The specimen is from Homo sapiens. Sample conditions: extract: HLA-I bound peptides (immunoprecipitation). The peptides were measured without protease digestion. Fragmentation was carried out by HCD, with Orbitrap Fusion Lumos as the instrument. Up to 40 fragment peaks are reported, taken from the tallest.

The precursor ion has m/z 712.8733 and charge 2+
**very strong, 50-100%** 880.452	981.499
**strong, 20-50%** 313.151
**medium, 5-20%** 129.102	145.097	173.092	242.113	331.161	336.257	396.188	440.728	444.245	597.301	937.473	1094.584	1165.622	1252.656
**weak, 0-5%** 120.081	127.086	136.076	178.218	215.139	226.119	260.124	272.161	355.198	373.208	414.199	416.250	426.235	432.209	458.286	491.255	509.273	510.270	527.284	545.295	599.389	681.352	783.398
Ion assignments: 510.270 [y4], 597.301 [y5], 783.398 [y7], 880.452 [y8], 440.728 [y8++], 981.499 [y9], 491.255 [y9++], 1094.584 [y10], 1165.622 [y11], 1252.656 [y12], 173.092 [b2], 260.124 [b3], 331.161 [b4], 444.245 [b5], 545.295 [b6], 242.113 [b3-H2O], 313.151 [b4-H2O], 426.235 [b5-H2O], 527.284 [b6-H2O], 145.097 [a2], 416.250 [a5], 215.139 [int IT], 272.161 [int SAI], 373.208 [int SAIT], 120.081 [immonium F]
Candidate: TASAITPSVSRTSF
Match probability: 0.99
Chemical formula: C61H101N17O22 | Theoretical neutral mass: 1423.7307 Da | Precursor mass error: +0.9 ppm | Protein match: Keratin, type II cytoskeletal 5 (KRT5, P13647) | Position in protein: 19-32 | Organism: Homo sapiens | Residues whose order the peaks leave open: T1-A2, S8-V9, R11-F14